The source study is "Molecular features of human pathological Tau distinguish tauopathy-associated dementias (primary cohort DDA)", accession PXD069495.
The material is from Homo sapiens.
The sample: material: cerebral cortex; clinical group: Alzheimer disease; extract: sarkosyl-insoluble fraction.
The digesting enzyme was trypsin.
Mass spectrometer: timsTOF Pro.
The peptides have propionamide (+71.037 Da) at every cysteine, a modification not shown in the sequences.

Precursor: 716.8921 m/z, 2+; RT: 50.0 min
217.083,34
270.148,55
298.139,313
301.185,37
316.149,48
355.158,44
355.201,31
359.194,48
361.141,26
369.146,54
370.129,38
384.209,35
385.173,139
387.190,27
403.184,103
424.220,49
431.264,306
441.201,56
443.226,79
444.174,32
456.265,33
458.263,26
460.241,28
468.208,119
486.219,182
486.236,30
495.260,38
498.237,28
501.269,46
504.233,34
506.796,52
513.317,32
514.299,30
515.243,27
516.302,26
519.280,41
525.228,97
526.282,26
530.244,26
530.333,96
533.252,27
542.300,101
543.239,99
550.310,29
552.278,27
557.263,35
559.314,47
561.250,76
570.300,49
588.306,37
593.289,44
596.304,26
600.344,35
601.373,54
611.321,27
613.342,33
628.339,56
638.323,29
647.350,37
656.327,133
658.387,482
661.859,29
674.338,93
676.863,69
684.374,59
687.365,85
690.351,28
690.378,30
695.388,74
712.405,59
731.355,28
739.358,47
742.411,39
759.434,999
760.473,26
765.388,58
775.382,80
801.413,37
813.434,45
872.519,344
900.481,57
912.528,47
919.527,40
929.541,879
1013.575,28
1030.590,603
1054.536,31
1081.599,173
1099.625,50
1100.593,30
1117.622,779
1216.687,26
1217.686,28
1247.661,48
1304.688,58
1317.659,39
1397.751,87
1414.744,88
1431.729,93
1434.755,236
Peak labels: 431.264: y_4 | 530.333: y_5 | 601.373: y_6 | 658.387: y_7 | 759.434: y_8 | 872.519: y_9 | 929.541: y_10 | 1030.590: y_11 | 1117.622: y_12 | 559.314: y_12 2+ | 1216.687: y_13 | 217.083: b_2 | 316.149: b_3 | 403.184: b_4 | 504.233: b_5 | 561.250: b_6 | 674.338: b_7 | 775.382: b_8 | 742.411: y_8-NH3 | 912.528: y_10-NH3 | 456.265: y_10-H2O 2+ | 1013.575: y_11-NH3 | 506.796: y_11-H2O 2+ | 1099.625: y_12-H2O | 1100.593: y_12-NH3 | 550.310: y_12-H2O 2+ | 600.344: y_13-NH3 2+ | 298.139: b_3-H2O | 385.173: b_4-H2O | 486.219: b_5-H2O | 543.239: b_6-H2O | 656.327: b_7-H2O | 359.194: STGL internal | 1217.686: y_13 isotope
Putative peptide: DTVSTGLTGAVNVAK (0.99)
Formula: C60H105N17O23
Bonds covered: 10 of 14
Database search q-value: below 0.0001
Organism: Homo sapiens
Residues whose order the peaks leave open: D1-T2, N12-K15